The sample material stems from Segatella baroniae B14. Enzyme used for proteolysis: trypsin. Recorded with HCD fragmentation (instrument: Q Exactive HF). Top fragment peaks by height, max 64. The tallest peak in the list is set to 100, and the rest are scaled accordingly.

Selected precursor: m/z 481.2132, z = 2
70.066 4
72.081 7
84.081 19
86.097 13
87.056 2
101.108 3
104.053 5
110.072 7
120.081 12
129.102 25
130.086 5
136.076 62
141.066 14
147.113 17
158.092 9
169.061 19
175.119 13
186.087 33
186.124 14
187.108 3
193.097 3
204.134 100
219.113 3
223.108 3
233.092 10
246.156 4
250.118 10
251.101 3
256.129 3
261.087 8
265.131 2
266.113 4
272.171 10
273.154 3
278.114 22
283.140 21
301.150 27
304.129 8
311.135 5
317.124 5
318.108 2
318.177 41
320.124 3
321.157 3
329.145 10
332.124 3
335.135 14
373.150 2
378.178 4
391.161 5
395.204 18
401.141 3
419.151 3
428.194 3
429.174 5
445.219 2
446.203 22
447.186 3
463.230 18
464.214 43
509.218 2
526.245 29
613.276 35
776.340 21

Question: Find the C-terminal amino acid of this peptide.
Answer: Arginine (R)

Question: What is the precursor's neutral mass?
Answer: 960.412 Da, from (m/z − 1.00728) × 2.

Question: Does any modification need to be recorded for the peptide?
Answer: Nope.

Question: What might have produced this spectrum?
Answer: ANYSMGYR
Conf.: 0.99

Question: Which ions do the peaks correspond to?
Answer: 87.056 (N immonium) | 104.053 (M immonium) | 136.076 (Y immonium) | 158.092 (a2) | 169.061 (b2-NH3) | 175.119 (y1) | 186.087 (b2) | 321.157 (a3) | 332.124 (b3-NH3) | 378.178 (y3-NH3) | 395.204 (y3) | 509.218 (y4-NH3) | 526.245 (y4) | 613.276 (y5) | 776.340 (y6)